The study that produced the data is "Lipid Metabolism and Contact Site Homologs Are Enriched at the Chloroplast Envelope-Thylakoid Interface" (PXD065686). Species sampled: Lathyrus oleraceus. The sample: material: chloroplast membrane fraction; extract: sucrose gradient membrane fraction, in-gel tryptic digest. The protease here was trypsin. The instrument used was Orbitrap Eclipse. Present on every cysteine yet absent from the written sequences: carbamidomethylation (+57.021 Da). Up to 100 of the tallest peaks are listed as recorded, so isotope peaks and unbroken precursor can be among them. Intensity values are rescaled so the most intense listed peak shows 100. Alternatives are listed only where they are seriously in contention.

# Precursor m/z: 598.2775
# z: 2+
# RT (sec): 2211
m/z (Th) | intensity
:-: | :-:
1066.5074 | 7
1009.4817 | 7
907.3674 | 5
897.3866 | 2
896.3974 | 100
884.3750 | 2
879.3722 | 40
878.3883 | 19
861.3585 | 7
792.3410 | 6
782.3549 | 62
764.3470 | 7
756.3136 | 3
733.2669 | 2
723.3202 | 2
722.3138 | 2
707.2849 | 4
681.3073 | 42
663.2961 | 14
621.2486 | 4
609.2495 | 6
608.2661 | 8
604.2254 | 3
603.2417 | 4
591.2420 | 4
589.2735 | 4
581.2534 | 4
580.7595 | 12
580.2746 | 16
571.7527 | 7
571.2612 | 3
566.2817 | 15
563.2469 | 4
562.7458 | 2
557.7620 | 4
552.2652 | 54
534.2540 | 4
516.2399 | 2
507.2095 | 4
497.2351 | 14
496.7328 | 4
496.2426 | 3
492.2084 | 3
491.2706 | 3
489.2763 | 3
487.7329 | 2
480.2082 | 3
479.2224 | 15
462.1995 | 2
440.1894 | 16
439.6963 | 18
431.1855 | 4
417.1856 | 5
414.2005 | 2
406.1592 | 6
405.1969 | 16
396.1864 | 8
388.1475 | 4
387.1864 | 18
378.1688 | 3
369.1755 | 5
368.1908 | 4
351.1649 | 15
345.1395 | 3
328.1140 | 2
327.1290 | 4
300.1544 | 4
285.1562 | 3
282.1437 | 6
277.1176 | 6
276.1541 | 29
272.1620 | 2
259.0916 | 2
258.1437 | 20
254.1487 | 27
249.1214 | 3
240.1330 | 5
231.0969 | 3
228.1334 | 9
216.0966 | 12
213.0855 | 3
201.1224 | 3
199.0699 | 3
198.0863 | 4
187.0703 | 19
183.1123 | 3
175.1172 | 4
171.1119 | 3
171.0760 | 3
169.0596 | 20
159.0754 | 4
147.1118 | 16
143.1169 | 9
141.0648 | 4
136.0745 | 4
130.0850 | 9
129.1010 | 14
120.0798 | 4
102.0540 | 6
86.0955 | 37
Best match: EGINTEFEEK
Reliability: high, 99%
Competing matches: none
Elemental formula: C51H78N12O21
Calculated monoisotopic mass: 1194.5404 Da
Cleavages seen: 9 of 9
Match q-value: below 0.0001
Source protein: Plasma membrane-associated cation-binding protein 1 (KIW84_014233, A0A9D5BM68)
Fragment annotation:
86.0955,imm. L/I
102.0540,a1
120.0798,imm. F
129.1010,y1-H2O
130.0850,y1-NH3
143.1169,GI-CO internal
147.1118,y1
159.0754,a2
169.0596,b2-H2O
171.1119,GI internal
187.0703,b2
198.0863,NT-H2O internal
213.0855,TE-H2O internal
216.0966,NT internal
228.1334,IN internal
231.0969,TE internal
249.1214,EF-CO internal
258.1437,y2-H2O
259.0916,EE internal
272.1620,a3
276.1541,y2
277.1176,EF internal
282.1437,b3-H2O
285.1562,GIN internal
300.1544,b3
327.1290,NTE-H2O internal
345.1395,NTE internal
387.1864,y3-H2O
388.1475,EFE-H2O internal
396.1864,b4-H2O
405.1969,y3
406.1592,EFE internal
414.2005,b4
439.6963,y7-H2O^2
440.1894,y7-NH3^2
492.2084,NTEF internal
496.2426,y8-H2O^2
496.7328,y8-NH3^2
497.2351,b5-H2O
507.2095,TEFE internal
534.2540,y4-H2O
552.2652,y4
589.2735,parent-H2O^2
663.2961,y5-H2O
681.3073,y5
764.3470,y6-H2O
782.3549,y6
878.3883,y7-H2O
879.3722,y7-NH3
896.3974,y7
1009.4817,y8
1066.5074,y9